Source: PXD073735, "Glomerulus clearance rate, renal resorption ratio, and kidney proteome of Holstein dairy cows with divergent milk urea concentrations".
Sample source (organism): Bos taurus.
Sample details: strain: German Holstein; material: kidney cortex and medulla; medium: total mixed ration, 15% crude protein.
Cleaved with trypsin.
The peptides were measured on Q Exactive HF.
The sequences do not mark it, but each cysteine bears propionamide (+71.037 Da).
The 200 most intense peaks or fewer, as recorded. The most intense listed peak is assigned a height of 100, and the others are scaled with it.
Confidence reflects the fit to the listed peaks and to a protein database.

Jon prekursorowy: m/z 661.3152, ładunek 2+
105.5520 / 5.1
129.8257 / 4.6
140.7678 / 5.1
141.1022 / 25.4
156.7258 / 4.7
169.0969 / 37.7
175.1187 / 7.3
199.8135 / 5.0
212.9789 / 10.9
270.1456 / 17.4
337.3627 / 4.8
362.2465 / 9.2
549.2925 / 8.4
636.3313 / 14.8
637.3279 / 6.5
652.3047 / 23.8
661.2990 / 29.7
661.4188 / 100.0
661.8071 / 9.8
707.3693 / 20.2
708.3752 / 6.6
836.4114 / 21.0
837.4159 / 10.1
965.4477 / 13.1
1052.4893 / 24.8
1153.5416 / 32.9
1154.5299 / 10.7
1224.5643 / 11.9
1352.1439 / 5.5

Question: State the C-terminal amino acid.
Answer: Arginine (R)

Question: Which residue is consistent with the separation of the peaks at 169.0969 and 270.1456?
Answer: It works out to 101.0487, which fits threonine (T) (residue mass 101.0477).

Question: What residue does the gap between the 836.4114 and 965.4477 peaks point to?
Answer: With a residue mass of 129.0426, glutamate (E) matches the gap of 129.0363.

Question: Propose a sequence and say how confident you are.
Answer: PATSEEASSTSVR (confidence 99%)

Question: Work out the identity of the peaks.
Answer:
a_2	141.10
b_2	169.10
y_1	175.12
b_3	270.15
y_5	549.29
y_6	636.33
precursor-H2O++	652.30
y_7	707.37
y_7 M+1	708.38
y_8	836.41
y_8 M+1	837.42
y_9	965.45
y_10	1052.49
y_11	1153.54
y_12	1224.56

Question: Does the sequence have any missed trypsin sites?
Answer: Count: 0.

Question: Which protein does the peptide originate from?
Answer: MICOS complex subunit MIC60 (IMMT, F1MXX0), residues 172 to 184.

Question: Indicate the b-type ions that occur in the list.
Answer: b2 and b3.